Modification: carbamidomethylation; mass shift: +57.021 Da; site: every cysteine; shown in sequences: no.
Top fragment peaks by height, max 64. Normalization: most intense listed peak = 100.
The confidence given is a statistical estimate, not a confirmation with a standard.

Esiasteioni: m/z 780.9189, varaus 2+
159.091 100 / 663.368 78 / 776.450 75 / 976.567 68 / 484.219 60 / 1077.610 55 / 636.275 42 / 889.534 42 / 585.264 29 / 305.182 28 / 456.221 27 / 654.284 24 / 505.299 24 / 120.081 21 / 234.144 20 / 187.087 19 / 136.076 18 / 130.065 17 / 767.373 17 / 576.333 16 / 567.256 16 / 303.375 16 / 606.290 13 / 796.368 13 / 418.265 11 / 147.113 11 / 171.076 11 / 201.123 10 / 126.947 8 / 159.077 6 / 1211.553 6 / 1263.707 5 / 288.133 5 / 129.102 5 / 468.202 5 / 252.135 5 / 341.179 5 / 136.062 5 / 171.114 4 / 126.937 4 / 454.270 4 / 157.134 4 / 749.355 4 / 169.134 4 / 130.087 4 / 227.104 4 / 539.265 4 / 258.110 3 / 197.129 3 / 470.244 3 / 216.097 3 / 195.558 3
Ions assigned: y1 = 147.113; y2 = 234.144; y3 = 305.182; y4 = 418.265; y5 = 505.299; y6 = 576.333; y7 = 663.368; y8 = 776.450; y9 = 889.534; y10 = 976.567; y11 = 1077.610; y12 = 1263.707; b4 = 484.219; b5 = 585.264; y1-H2O = 129.102; y1-NH3 = 130.087; b5-H2O = 567.256; b6-H2O = 654.284; b7-H2O = 767.373; a2 = 171.076; a4 = 456.221; int SA = 159.077; int SL = 201.123; int WT = 288.133; imm(W) = 159.091
Plausible peptides:
1) (pyro)-QSVWTSLISASIASK (prob. 0.99)
Mods: cyclisation to pyroglutamate on the N-terminus | Elemental formula: C70H113N17O23 | Theoretical neutral mass: 1559.8195 Da | Source protein: Dihydropteridine reductase (Qdpr, A0A2B4SH07) | Residues: 103-117 | Protein's organism: Stylophora pistillata | Observed mass: 1559.823 Da | Residues whose order the peaks leave open: Q1-V3

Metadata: The sample is from Stylophora pistillata. Experimental condition: material: whole body tissue; treatment: seawater pCO2 ~940 ppm; time: 62 days; medium: seawater at 28 C; method: Q Exactive HF, label-free. The digesting enzyme was trypsin. For these spectra the fragmentation method was HCD.